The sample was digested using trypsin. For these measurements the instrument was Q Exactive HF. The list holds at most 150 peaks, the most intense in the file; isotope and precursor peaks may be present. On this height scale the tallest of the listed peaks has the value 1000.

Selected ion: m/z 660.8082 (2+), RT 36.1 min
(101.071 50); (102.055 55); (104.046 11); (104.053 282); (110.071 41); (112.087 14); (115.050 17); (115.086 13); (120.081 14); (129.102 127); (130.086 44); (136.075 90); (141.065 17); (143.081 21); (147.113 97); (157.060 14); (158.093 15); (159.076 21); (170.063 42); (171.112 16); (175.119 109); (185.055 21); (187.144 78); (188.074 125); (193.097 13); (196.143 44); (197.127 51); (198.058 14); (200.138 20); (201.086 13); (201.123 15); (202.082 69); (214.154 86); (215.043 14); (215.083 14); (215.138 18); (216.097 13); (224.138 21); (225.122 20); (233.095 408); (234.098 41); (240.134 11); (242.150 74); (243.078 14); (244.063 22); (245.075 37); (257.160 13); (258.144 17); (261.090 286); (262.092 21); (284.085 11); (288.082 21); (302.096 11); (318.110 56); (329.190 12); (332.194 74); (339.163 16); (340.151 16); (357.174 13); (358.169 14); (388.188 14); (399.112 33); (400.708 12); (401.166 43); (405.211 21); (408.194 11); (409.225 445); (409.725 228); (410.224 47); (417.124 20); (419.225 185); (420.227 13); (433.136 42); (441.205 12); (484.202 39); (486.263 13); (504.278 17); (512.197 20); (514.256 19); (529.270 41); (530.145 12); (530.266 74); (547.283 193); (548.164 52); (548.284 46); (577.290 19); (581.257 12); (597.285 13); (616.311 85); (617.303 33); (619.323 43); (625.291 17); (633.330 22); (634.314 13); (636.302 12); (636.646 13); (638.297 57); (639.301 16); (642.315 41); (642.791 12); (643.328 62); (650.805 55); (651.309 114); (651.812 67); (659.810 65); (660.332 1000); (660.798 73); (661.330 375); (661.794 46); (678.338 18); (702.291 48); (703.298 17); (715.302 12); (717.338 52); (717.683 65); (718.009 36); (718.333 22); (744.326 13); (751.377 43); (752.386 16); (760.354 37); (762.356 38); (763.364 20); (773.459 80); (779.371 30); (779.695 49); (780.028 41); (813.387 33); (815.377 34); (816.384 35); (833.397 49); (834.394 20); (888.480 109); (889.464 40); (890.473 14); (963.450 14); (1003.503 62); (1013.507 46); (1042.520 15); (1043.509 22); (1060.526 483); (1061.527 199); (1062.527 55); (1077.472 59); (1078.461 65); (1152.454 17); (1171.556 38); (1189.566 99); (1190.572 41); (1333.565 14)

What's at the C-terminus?
That is lysine (K).

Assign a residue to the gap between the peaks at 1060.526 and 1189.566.
Spacing 129.040 -> glutamate (E), residue mass 129.043.

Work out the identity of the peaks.
101.071 imm(Q), 102.055 imm(E), 104.053 imm(M), 129.102 y1-H2O, 130.086 y1-NH3, 147.113 y1, 216.097 internal QS, 233.095 a2, 234.098 a2+i, 243.078 b2-H2O, 257.160 y2-H2O, 258.144 y2-NH3, 261.090 b2, 262.092 b2+i, 284.085 internal EGD-H2O, 288.082 internal GDD, 302.096 internal EGD, 318.110 b3, 332.194 y3, 401.166 internal GDDI, 417.124 internal EGDD, 419.225 y4, 420.227 y4+i, 433.136 b4, 529.270 y5-H2O, 547.283 y5, 548.164 b5, 548.284 y5+i, 773.459 y7, 888.480 y8, 1003.503 y9, 1042.520 y10-H2O, 1043.509 y10-NH3, 1060.526 y10, 1061.527 y10+i, 1062.527 y10+2i, 1171.556 y11-H2O, 1189.566 y11, 1190.572 y11+i

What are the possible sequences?
- MEGDDIIQSGQK (very high, 99%)
Looks chimeric with: QLDEAEEEISR [z=2] - 175.119 y1, 242.150 b2, 357.174 b3, 504.278 y4, 833.397 y7, 1077.472 y9